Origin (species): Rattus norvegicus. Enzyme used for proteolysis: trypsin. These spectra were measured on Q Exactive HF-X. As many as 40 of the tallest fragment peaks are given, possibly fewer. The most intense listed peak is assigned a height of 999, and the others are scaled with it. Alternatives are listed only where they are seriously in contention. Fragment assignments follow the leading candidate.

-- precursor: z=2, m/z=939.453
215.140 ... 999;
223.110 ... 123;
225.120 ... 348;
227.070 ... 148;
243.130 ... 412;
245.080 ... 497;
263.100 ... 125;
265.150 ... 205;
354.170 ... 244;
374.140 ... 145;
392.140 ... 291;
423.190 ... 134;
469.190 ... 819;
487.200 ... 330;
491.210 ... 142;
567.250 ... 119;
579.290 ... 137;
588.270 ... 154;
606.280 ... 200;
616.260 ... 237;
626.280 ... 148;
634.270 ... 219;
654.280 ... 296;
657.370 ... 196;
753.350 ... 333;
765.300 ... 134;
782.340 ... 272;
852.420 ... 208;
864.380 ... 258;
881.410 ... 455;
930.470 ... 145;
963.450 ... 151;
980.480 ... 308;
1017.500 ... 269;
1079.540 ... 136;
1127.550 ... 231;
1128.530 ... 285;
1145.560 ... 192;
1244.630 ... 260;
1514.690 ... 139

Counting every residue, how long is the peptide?
A total of 17 residues.

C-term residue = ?
F = phenylalanine.

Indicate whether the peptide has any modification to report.
No modification to report.

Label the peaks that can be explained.
a2 = 215.140, b2-H2O = 225.120, b2 = 243.130, DF internal = 263.100, y2 = 265.150, b3-H2O = 354.170, b4-H2O = 469.190, b4 = 487.200, EDFV internal = 491.210, a5 = 606.280, b5-H2O = 616.260, b5 = 634.270, y6 = 657.370, y9 = 930.470, y10 = 1017.500, y11-H2O = 1127.550, y11-NH3 = 1128.530, y11 = 1145.560, y12 = 1244.630, b14 = 1514.690

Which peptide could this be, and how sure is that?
{"EIEDFVQSSGEHGVVVF": 0.99}

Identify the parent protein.
UDP-glucuronosyltransferase (Ugt2b34, D4A132), residues 294 to 310 (not unique: other genes encoding it, 1).

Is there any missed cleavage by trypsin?
None.